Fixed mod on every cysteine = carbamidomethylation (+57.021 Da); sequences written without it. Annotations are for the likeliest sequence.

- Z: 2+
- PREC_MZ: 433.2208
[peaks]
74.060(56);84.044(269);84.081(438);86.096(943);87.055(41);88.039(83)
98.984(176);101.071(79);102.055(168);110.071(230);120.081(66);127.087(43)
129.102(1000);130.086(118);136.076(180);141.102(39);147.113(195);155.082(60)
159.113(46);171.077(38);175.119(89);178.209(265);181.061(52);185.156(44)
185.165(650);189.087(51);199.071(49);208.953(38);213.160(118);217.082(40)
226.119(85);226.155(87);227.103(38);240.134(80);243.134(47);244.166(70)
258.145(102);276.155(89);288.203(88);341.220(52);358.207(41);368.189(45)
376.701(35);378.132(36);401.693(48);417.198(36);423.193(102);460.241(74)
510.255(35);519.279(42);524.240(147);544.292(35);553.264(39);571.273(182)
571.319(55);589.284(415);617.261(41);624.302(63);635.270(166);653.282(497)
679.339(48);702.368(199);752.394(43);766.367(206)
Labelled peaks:
ion	m/z
y1+	147.113
y2+	276.155
y3+	423.193
y4+	524.240
y5+	653.282
y6+	766.367
b2+	213.160
y1-H2O+	129.102
y1-NH3+	130.086
y2-H2O+	258.145
y4-CH4SO+	460.241
y5-CH4SO+	589.284
y5-H2O+	635.270
y6-CH4SO+	702.368
a2+	185.165
internal-ETM(+15.99)	378.132
imm(T)	74.060
imm(E-H2O)	84.044
imm(K-NH3)	84.081
imm(L/I)	86.096
imm(E)	102.055
What it could be:
#1 VIETM(+15.99)EK (0.99)
Modified residues: oxidation on M5; Elemental formula: C36H64N8O14S; Monoisotopic mass: 864.4263 Da; Cleavages seen: 6 of 6; Precursor neutral mass: 864.427 Da; Order not shown by the fragments: none

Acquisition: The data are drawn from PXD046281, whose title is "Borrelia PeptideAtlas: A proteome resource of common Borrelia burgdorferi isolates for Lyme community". The sample originates from Borreliella burgdorferi. The sample: run type: fraction series; strain: B31-5A4; extract: total proteome, high pH reversed-phase fractionation; fraction: fraction 1.